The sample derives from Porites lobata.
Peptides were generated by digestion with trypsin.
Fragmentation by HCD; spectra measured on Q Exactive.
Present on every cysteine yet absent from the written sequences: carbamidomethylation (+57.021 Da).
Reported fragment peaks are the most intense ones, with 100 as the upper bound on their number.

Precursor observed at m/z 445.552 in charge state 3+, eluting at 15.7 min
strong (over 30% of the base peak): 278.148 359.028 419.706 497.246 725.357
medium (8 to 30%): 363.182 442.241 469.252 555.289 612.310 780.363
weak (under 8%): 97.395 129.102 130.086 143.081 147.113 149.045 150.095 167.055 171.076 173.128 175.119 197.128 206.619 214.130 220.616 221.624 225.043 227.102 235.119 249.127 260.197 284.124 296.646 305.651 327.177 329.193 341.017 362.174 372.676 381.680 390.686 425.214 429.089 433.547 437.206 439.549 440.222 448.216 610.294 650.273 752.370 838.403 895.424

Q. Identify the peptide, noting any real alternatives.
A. RGP[Oxidation]P[Oxidation]GP[Oxidation]P[Oxidation]GP[Oxidation]P[Oxidation]GPR, fairly confident, 90%

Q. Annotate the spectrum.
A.
  143.081 int(GP[Oxidation]-CO)
  171.076 int(GP[Oxidation])
  175.119 y1
  214.130 b2
  220.616 b4(2+)
  221.624 y4(2+)
  227.102 int(P[Oxidation]P[Oxidation])
  249.127 b5(2+)
  278.148 y5(2+)
  284.124 int(GP[Oxidation]P[Oxidation])
  296.646 b6-H2O(2+)
  305.651 b6(2+)
  327.177 b3
  329.193 y3
  362.174 b7(2+)
  363.182 y7(2+)
  381.680 b8-H2O(2+)
  390.686 b8(2+)
  419.706 y8(2+)
  425.214 y4-NH3
  439.549 precursor-H2O(3+)
  440.222 b4
  442.241 y4
  448.216 y9(2+)
  469.252 a5
  497.246 b5
  555.289 y5
  610.294 b6
  612.310 y6
  725.357 y7
  752.370 a8
  780.363 b8
  838.403 y8
  895.424 y9

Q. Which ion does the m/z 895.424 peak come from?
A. m/z 895.424 is due to y9, that is, the last 9 residues (GPPGPPGPR), charge 1+.

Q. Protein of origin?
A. Fibrillar collagen NC1 domain-containing protein (PLOB_00044543, A0ABN8PL47), residues 868 to 880.

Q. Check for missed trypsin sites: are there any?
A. 1 missed, following R1.

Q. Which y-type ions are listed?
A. y1, y3, y4, y5, y6, y7, y8 and y9.